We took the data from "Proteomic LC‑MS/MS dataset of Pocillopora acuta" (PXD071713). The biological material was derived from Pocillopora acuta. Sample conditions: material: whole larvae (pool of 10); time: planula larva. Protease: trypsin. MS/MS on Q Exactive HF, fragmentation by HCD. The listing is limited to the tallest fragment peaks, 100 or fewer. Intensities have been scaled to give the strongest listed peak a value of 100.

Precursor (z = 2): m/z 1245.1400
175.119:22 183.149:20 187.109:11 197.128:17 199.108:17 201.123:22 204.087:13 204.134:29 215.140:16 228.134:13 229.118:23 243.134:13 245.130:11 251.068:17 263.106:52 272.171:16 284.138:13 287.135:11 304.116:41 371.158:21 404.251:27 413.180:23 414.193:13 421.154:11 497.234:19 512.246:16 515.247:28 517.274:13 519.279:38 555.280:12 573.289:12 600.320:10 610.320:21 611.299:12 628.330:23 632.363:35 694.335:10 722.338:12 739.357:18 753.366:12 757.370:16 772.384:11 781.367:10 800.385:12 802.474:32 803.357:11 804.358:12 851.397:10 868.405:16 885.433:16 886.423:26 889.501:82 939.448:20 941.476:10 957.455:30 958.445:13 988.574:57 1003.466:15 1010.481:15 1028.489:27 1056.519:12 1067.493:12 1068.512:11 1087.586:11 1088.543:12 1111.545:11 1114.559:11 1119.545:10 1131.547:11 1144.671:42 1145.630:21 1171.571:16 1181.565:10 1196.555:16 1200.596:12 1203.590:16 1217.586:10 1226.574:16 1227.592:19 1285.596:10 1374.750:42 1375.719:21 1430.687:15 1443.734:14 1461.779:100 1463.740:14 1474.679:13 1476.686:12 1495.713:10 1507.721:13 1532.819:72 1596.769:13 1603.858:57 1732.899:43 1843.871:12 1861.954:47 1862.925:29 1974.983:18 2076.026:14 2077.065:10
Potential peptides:
1) DLGQTLEEAASETGVVSGLIDSIGK (99%)
Mods: none
Elemental formula: C105H177N27O42
Mass error: +4.4 ppm
Intensity explained: 53%
Cleavages seen: 16 of 24
Measured neutral mass: 2488.265 Da
Order taken from the database: D1-L2, G3-T5, E12-T13, G14-V15, G18-L19, S22-I23, G24-K25
Identified fragments: 1461.779: y15 | 889.501: y9 | 1532.819: y16 | 988.574: y10 | 1603.858: y17 | 1861.954: y19 | 1732.899: y18 | 1374.750: y14 | 1144.671: y12 | 519.279: y5 | 632.363: y6 | 802.474: y8 | 957.455: b9 | 204.134: y2 | 515.247: b5 | 1028.489: b10 | 404.251: y4 | 886.423: b8 | 229.118: b2 | 628.330: b6 | 201.123: a2 | 610.320: b6-H2O | 939.448: b9-H2O | 497.234: b5-H2O | 739.357: b7-H2O | 197.128: TL-H2O internal | 868.405: b8-H2O | 757.370: b7 | 215.140: TL internal | 1010.481: b10-H2O | 243.134: LE internal | 611.299: b6-NH3 | 187.109: y2-NH3 | 287.135: GQT internal